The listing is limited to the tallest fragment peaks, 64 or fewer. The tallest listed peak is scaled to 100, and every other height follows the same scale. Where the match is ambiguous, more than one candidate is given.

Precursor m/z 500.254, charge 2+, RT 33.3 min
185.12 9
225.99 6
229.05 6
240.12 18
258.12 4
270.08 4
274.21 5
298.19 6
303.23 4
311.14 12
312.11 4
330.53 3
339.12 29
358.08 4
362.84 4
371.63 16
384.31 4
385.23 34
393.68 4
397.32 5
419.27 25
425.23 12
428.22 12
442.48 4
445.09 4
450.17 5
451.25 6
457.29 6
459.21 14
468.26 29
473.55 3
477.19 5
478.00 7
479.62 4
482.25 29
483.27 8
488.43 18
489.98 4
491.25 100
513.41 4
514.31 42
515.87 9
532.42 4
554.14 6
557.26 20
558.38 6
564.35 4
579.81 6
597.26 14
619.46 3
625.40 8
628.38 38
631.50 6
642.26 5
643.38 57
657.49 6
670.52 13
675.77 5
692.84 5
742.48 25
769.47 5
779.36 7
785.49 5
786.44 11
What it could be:
- EQVEESIR(+10) (99%)
PTMs: a heavy SILAC label on R8
Cleavages seen: 6 of 7
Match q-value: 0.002
Residues whose order the peaks leave open: E1-Q2
Fragment annotation:
185.12	y1
240.12	b2-H2O
258.12	b2
298.19	y2
339.12	b3-H2O
371.63	y6++
385.23	y3
468.26	b4-H2O
491.25	p-H2O++
514.31	y4
597.26	b5-H2O
625.40	y5-H2O
643.38	y5
742.48	y6

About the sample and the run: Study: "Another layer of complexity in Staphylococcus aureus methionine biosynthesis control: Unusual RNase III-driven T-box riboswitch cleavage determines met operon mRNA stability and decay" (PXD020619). The material is from Staphylococcus aureus subsp. aureus str. Newman. The proteins had been digested by trypsin. Frag. method: CID. Expect fragment mass errors of up to 0.5 m/z.